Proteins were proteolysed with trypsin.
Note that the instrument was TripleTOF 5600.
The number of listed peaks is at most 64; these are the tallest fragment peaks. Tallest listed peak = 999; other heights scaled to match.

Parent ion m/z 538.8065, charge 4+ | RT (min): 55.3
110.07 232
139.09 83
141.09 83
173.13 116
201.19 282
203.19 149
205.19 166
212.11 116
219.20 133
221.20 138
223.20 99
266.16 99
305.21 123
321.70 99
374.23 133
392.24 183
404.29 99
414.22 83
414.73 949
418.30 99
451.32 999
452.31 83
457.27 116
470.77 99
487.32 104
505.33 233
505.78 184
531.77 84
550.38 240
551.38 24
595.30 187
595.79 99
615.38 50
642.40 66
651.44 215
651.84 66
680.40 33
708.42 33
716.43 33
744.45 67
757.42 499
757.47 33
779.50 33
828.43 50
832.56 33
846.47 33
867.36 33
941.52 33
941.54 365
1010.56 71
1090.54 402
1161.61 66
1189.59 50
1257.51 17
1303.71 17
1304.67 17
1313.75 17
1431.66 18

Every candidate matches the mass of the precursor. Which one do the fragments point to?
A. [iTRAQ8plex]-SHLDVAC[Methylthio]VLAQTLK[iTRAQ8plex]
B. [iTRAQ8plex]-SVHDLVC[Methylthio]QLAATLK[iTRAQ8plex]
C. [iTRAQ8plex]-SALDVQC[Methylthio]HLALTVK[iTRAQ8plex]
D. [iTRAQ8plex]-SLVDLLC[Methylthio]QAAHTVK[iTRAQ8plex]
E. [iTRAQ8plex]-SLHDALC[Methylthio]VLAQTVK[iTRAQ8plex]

E - [iTRAQ8plex]-SLHDALC[Methylthio]VLAQTVK[iTRAQ8plex]. b and y ions matched: 4 for A, 2 for B, 4 for C, 5 for D and 14 for E.

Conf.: 99%
Assignments:
110.07: imm. H
305.21: whole tag
321.70: b_3++
392.24: b_1
414.73: b_5++
451.32: y_1
487.32: b_2-H2O
505.33: b_2
550.38: y_2
595.30: b_8++
651.44: y_3
651.84: b_9++
757.42: b_4
779.50: y_4
941.54: b_6
1090.54: b_7
1161.61: a_8
1189.59: b_8